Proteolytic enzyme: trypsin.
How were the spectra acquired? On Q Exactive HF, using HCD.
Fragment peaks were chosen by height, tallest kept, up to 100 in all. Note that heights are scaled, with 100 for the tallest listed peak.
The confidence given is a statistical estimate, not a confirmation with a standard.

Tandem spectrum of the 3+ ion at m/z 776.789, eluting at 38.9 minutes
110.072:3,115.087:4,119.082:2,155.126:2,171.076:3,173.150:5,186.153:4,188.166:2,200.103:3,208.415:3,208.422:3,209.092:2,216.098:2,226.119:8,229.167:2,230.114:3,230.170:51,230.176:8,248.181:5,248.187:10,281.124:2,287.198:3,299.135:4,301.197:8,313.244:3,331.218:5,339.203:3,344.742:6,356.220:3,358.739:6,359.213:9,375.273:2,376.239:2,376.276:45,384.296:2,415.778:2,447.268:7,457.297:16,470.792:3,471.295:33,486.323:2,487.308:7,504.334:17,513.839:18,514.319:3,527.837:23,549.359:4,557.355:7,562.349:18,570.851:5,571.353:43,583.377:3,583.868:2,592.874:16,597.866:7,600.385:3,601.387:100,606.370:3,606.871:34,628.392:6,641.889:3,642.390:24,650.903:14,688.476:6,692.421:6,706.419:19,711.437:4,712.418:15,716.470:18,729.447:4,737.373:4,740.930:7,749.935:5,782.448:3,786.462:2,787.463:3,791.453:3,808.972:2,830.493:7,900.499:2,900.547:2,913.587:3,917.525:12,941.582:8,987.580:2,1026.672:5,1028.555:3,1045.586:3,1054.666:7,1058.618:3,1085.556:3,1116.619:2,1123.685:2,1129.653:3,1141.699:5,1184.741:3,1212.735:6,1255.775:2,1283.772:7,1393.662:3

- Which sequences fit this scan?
  [+229.1629]-EK[+229.1629]PQISAAQSTQPQK[+229.1629]
Posterior probability: 99%
Other candidates: none in contention

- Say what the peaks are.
  200.10 [AQ internal]; 216.10 [QS internal]; 226.12 [PQ internal]; 230.11 [TQ internal]; 230.17 [whole tag]; 301.20 [y3++]; 331.22 [a1]; 339.20 [PQI internal]; 358.74 [b2++]; 359.21 [b1]; 376.28 [y1]; 471.30 [b4++]; 486.32 [y2-H2O]; 487.31 [y2-NH3]; 504.33 [y2]; 527.84 [b5++]; 562.35 [b6-H2O++]; 571.35 [b6++]; 583.38 [y3-H2O]; 597.87 [b7-H2O++]; 601.39 [y3]; 606.87 [b7++]; 642.39 [b8++]; 688.48 [a2]; 706.42 [b9++]; 711.44 [y4-H2O]; 712.42 [y4-NH3]; 716.47 [b2]; 729.45 [y4]; 740.93 [b10-H2O++]; 749.94 [b10++]; 791.45 [b11-H2O++]; 830.49 [y5]; 900.50 [y6-NH3]; 913.59 [a4]; 917.53 [y6]; 941.58 [b4]; 1026.67 [a5]; 1028.56 [y7-NH3]; 1045.59 [y7]; 1054.67 [b5]; 1116.62 [y8]; 1123.69 [b6-H2O]; 1141.70 [b6]; 1184.74 [a7]; 1212.74 [b7]; 1255.78 [a8]; 1283.77 [b8]

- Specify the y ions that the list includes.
  y1, y2, y3, y4, y5, y6, y7 and y8.